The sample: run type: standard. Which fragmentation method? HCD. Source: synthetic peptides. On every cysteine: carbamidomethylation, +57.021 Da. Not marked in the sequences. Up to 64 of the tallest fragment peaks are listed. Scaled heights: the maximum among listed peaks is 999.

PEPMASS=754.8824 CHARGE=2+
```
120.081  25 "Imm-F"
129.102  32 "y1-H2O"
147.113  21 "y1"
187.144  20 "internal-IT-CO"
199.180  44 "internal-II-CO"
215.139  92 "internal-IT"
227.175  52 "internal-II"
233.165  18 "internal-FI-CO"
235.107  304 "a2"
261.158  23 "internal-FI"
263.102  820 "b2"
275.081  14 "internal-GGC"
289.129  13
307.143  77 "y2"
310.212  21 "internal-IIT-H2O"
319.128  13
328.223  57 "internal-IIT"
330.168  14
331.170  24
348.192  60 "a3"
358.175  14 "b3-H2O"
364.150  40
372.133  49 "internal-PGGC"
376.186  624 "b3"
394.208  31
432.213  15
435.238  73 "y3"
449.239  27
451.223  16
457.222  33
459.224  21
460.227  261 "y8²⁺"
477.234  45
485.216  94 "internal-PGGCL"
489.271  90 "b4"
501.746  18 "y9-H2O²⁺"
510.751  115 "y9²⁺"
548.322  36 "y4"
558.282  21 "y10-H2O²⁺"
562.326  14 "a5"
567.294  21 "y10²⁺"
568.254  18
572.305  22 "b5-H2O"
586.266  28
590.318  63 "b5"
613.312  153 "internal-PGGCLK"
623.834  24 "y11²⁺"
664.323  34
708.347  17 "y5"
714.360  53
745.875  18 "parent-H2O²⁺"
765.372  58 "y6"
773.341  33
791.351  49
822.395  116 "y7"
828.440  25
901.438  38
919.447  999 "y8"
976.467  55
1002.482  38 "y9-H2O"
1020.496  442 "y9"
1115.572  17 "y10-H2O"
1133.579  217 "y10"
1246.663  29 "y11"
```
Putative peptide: DFIITPGGCLKCK
Reliability: secure
Mods: only the fixed ones
Chemical formula: C66H109N17O19S2
Error: -1.6 ppm
Bonds covered: 11 of 12
Order taken from the database: D1-F2